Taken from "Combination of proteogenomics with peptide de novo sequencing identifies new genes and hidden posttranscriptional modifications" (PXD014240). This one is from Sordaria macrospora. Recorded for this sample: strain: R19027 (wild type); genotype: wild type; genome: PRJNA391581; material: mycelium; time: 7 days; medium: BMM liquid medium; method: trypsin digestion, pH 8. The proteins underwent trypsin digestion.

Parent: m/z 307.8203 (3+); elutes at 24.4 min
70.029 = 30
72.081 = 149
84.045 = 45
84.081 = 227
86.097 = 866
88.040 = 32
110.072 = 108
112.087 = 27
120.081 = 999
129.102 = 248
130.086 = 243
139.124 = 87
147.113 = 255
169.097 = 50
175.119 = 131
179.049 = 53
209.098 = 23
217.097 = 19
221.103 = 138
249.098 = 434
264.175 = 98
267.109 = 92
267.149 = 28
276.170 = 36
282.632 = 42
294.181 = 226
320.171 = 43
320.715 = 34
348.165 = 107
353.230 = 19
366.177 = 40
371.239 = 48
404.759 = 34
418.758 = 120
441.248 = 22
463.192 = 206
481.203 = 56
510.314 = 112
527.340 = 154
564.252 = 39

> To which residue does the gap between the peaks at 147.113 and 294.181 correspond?
Taking the difference yields 147.068, in agreement with phenylalanine (F), residue mass 147.068.

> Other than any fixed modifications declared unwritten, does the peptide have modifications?
No.

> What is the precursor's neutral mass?
920.439 Da, where the mass equals 3 times (m/z − 1.00728).

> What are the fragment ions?
120.081 → imm F
249.098 → b2-18
147.113 → y1
129.102 → y1-18
130.086 → y1-17
84.081 → imm K-17
294.181 → y2
463.192 → b4-18
72.081 → imm V
110.072 → imm H
348.165 → b3-18
267.109 → b2
481.203 → b4
84.045 → imm E-18
366.177 → b3
276.170 → y2-18
88.040 → imm D
441.248 → y3

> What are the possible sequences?
EHVDFFK - secure

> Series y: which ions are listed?
y1, y2 and y3.

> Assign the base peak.
The ion imm F accounts for m/z 120.081: the immonium ion of phenylalanine.

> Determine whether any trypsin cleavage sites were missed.
No.